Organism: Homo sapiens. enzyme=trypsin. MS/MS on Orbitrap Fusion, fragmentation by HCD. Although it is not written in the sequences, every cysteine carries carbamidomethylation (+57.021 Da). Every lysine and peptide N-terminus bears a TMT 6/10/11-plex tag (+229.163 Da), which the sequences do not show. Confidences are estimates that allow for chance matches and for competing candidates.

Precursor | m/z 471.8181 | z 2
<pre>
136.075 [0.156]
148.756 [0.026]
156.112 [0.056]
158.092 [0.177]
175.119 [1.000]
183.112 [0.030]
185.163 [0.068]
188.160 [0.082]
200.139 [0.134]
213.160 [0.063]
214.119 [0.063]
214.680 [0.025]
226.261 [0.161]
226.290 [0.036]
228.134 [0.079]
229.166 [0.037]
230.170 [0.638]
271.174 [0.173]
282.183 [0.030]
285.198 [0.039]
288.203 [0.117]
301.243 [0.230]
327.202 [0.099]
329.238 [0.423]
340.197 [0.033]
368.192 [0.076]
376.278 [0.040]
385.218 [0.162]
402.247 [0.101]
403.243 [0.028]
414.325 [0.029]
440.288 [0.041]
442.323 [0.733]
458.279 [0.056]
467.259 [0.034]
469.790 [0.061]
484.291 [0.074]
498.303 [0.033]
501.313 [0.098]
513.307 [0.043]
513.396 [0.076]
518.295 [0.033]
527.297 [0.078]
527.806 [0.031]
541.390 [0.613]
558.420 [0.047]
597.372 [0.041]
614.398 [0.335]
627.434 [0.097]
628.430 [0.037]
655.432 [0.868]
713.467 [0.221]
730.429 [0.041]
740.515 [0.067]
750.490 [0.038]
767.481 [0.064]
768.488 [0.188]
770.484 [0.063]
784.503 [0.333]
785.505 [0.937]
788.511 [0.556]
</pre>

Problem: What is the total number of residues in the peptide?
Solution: It has 7 residues.

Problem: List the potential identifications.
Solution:
1. VLVGGLR (confidence 0.85)

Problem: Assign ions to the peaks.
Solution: 175.119 = y1, 288.203 = y2, 402.247 = y4, 501.313 = y5, 614.398 = y6, 329.238 = b1, 442.323 = b2, 541.390 = b3, 655.432 = b5, 158.092 = y1-NH3, 271.174 = y2-NH3, 385.218 = y4-NH3, 484.291 = y5-NH3, 597.372 = y6-NH3, 301.243 = a1, 414.325 = a2, 513.396 = a3, 627.434 = a5, 185.163 = internal LV-CO, 213.160 = internal LV, 214.119 = internal VGG, 228.134 = internal GGL, 327.202 = internal LVGG, 230.170 = cleaved tag

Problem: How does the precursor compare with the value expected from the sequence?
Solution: Theoretical m/z = 471.8185, thus error = -0.9 ppm.